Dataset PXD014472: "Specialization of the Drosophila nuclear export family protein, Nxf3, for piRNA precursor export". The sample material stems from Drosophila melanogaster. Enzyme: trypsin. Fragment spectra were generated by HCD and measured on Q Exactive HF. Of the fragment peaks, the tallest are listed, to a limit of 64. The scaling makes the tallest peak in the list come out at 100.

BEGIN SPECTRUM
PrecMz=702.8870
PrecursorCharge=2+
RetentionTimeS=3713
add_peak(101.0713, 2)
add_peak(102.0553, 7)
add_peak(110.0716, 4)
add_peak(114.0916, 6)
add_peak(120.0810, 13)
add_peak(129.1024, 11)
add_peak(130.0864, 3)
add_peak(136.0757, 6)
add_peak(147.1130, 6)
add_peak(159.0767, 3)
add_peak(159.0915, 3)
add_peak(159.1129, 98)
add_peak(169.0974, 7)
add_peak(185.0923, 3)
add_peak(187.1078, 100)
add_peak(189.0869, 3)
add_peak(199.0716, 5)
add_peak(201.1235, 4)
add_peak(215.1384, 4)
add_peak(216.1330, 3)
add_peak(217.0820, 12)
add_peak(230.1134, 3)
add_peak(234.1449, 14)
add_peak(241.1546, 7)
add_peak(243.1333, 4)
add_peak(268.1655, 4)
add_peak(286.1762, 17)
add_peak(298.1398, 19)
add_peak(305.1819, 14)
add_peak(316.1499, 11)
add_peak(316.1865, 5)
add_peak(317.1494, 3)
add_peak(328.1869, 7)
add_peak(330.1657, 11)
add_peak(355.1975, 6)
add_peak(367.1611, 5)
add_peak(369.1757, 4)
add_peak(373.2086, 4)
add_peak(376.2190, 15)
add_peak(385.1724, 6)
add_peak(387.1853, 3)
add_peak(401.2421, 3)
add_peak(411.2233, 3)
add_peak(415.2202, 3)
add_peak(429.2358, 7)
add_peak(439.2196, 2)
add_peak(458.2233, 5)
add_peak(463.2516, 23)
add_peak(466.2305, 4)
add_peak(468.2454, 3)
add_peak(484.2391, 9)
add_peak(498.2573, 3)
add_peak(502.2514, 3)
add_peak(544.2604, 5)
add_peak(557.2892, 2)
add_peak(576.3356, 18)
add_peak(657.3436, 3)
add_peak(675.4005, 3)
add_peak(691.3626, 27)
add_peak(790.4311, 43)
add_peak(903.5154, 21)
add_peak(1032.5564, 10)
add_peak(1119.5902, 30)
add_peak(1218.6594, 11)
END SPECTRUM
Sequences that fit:
1) SVVSEIVDLSAASK [99%]
PTMs: none; Precursor error: +6.2 ppm; Backbone bonds with an ion: 12 of 13; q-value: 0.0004; Source protein: Eukaryotic translation initiation factor 4G1, isoform B (eIF4G1, A8DZ29); Residues: 1564-1577; Residues the ladder does not order: S1-V2
What each peak is:
147.1130 y1
234.1449 y2
305.1819 y3
376.2190 y4
463.2516 y5
576.3356 y6
691.3626 y7
790.4311 y8
903.5154 y9
1032.5564 y10
1119.5902 y11
1218.6594 y12
187.1078 b2
286.1762 b3
373.2086 b4
502.2514 b5
129.1024 y1-H2O
130.0864 y1-NH3
216.1330 y2-H2O
169.0974 b2-H2O
268.1655 b3-H2O
355.1975 b4-H2O
484.2391 b5-H2O
159.1129 a2
159.0767 SA internal
189.0869 SE-CO internal
199.0716 SE-H2O internal
201.1235 LS internal
215.1384 EI-CO internal
217.0820 SE internal
230.1134 SAA internal
243.1333 EI internal
298.1398 VSE-H2O internal
316.1499 VSE internal
328.1869 IVD internal
330.1657 SEI internal
387.1853 DLSA internal
415.2202 VVSE internal
429.2358 VSEI internal
102.0553 immonium E